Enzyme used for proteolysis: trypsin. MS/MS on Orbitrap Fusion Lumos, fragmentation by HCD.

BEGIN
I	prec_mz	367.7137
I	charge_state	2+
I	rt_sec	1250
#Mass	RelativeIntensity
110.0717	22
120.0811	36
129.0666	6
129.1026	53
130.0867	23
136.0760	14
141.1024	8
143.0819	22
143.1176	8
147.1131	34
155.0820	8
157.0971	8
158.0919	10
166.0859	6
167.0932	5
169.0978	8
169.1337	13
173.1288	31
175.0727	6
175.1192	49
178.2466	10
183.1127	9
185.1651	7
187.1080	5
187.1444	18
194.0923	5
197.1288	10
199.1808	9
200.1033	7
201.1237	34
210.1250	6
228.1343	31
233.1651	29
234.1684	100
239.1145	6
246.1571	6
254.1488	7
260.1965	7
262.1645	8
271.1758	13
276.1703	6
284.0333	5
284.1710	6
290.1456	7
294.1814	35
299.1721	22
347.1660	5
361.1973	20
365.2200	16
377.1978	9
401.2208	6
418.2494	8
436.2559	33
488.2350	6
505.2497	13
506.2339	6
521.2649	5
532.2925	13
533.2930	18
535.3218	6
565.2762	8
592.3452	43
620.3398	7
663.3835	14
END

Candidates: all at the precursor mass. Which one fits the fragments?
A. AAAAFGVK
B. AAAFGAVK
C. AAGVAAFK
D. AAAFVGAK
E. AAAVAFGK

Best fit: C
Counting the matched b and y ions gives 4 for A, 4 for B, 10 for C, 4 for D and 4 for E.

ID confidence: 99%
Interpreted peaks: 120.0811 (Imm-F) | 129.1026 (y1-18) | 130.0867 (y1-17) | 143.0819 (b2) | 147.1131 (y1) | 200.1033 (b3) | 228.1343 (internal AGV) | 271.1758 (a4) | 276.1703 (y2-18) | 294.1814 (y2) | 299.1721 (b4) | 365.2200 (y3) | 436.2559 (y4) | 535.3218 (y5) | 592.3452 (y6) | 663.3835 (y7)